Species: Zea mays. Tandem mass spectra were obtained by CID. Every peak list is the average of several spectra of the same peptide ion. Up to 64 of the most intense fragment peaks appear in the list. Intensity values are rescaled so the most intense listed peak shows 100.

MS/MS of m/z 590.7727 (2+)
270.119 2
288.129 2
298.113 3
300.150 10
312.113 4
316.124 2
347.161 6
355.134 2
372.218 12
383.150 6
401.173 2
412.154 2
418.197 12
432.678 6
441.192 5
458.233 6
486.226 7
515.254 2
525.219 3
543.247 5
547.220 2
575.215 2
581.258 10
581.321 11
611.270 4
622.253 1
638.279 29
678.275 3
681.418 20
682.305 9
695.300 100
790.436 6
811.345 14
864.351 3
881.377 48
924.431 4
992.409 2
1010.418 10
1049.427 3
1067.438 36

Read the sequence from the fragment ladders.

Charge 2+ and m/z 590.7727 put the neutral mass of the precursor at 1179.531 Da.

Series: y; read from: C-terminus; start: water plus a proton (19.018):
y 347.161: +328.143 = an unresolved gap
y 418.197: +71.036 = A
y 581.258: +163.061 = Y
y 638.279: +57.021 = G
y 695.300: +57.021 = G
y 881.377: +186.077 = W
y 1010.418: +129.041 = E
y 1067.438: +57.020 = G
MH+ minus the last y ion: 113.10 = L/I

b series, N-terminal residue first, counted from a proton (1.007):
b 300.150: +299.143 = an unresolved gap
b 486.226: +186.076 = W
b 543.247: +57.021 = G

These singly charged ions give only part of the sequence: LGEWGGYA(328.143 Da). Any L could be I.

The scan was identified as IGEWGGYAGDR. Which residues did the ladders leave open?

The gap of 328.143 is GDR, calculated 328.150.
The whole peptide comes to 1179.531 Da, against 1179.531 measured.

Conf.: 99%
Annotation: y7 at 695.300 | y8 at 881.377 | y10 at 1067.438 | y6 at 638.279 | y4 at 418.197 | b3 at 300.150 | y5 at 581.258 | y9 at 1010.418 | b4 at 486.226 | a4 at 458.233 | y3 at 347.161 | y8-NH3²⁺ at 432.678 | b5 at 543.247 | y8²⁺ at 441.192 | y7-NH3 at 678.275 | y10-H2O²⁺ at 525.219 | internal EW-H2O at 298.113 | y10-H2O at 1049.427 | y8-NH3 at 864.351 | internal EW-CO at 288.129 | y4-NH3 at 401.173 | a5 at 515.254 | internal EW at 316.124 | y9-H2O at 992.409